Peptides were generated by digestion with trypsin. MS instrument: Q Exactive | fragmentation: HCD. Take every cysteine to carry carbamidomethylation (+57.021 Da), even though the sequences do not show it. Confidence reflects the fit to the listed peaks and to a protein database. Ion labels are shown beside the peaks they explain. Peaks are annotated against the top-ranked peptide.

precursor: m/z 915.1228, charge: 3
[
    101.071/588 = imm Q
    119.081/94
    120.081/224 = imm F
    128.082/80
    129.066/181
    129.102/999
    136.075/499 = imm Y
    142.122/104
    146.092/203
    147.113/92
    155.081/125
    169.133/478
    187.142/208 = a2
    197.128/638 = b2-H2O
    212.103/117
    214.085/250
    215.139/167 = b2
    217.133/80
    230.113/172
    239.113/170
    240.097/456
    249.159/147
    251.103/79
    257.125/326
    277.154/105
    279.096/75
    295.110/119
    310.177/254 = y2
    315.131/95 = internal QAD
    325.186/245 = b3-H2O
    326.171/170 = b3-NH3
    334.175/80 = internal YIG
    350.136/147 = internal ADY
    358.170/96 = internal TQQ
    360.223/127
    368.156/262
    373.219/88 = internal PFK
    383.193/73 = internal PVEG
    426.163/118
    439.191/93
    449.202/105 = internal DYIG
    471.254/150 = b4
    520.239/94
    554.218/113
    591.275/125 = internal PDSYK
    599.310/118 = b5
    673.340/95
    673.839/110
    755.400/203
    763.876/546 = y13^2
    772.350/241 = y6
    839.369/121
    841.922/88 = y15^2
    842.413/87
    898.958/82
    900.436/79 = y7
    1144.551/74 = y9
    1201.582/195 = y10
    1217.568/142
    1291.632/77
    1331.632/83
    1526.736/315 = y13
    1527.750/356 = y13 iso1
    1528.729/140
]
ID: LTQQQADYIGVPVEGPFKPDSYKY, probability 90%
Mods: none | Chemical formula: C127H187N29O39 | Calculated monoisotopic mass: 2742.3541 Da | Error: -2.7 ppm | Intensity explained: 48% | Backbone bonds with an ion: 10 of 23 | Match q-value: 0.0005